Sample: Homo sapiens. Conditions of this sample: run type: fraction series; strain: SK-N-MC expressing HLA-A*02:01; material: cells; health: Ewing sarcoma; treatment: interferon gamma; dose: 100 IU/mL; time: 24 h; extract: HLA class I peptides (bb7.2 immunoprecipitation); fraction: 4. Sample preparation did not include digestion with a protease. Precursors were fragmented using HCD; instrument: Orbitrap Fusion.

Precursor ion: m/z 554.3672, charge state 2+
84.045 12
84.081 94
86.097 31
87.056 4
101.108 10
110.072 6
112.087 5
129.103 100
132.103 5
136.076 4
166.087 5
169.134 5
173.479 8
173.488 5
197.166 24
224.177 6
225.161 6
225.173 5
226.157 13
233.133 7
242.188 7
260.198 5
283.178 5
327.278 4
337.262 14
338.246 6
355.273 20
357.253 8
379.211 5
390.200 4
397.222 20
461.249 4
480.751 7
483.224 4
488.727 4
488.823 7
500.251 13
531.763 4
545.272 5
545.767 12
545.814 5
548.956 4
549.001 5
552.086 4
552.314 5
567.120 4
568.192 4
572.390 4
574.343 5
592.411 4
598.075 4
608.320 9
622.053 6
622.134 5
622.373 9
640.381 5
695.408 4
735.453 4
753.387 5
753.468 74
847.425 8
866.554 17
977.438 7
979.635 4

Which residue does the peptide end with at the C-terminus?
L/I (leucine or isoleucine).

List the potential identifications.
KLIPGKNPKI
Confidence: near certain

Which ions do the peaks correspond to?
m/z 132.103: y1
m/z 260.198: y2
m/z 357.253: y3
m/z 753.468: y7
m/z 866.554: y8
m/z 979.635: y9
m/z 242.188: b2
m/z 355.273: b3
m/z 488.823: b9 2+
m/z 224.177: b2-H2O
m/z 225.161: b2-NH3
m/z 337.262: b3-H2O
m/z 338.246: b3-NH3
m/z 101.108: a1
m/z 327.278: a3
m/z 283.178: PGK internal
m/z 397.222: PGKN internal
m/z 622.373: PGKNPK internal
m/z 84.081: Imm-K-NH3
m/z 86.097: Imm-L/I
m/z 87.056: Imm-N

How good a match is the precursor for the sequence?
From the calculated m/z, 554.3661, an error of +2.1 ppm follows.

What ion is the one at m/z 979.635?
Peak m/z 979.635 -> y9: the last 9 residues (LIPGKNPKI), charge 1+.

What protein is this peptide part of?
Guanylate-binding protein 4 (GBP4, Q96PP9), residues 220 to 229.